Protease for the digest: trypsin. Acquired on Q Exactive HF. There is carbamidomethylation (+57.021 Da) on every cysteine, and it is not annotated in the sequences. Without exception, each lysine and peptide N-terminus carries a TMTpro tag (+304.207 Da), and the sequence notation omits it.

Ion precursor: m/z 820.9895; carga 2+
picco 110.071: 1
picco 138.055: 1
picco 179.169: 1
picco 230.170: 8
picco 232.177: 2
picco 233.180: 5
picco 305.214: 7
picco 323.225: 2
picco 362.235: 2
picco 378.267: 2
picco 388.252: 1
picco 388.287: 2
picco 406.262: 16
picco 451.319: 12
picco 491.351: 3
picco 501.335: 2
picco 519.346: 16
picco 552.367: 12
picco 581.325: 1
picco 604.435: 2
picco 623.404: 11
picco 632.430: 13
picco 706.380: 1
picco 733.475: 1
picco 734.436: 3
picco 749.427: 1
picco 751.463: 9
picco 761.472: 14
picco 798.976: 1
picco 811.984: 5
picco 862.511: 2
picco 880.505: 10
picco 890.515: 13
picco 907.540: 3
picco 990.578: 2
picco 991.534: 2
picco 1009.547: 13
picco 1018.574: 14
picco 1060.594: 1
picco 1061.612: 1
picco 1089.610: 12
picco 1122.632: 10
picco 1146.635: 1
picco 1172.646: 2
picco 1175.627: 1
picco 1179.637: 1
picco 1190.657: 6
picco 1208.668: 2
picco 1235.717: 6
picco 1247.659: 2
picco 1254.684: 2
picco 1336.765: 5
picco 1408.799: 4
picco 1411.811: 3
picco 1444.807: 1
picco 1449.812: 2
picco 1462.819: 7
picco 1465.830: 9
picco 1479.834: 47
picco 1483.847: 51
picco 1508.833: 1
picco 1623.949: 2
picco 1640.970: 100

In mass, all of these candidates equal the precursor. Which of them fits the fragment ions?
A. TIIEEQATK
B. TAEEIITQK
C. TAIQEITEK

A, that is, TIIEEQATK. For the b and y ions, the match counts are 16 for A, 4 for B and 5 for C.

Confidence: 99%
Explained peaks: 1640.970 [parent], 519.346 [b2], 406.262 [b1], 1018.574 [b6], 761.472 [b4], 632.430 [b3], 890.515 [b5], 1009.547 [y6], 552.367 [y2], 1089.610 [b7], 451.319 [y1], 623.404 [y3], 1122.632 [y7], 880.505 [y5], 751.463 [y4], 305.214 [tag ion], 1190.657 [b8], 1235.717 [y8], 811.984 [parent-H2O²⁺], 491.351 [a2], 734.436 [y4-NH3], 501.335 [b2-H2O], 604.435 [a3], 990.578 [a6], 1172.646 [b8-H2O], 378.267 [a1], 991.534 [y6-H2O], 733.475 [a4], 1061.612 [a7]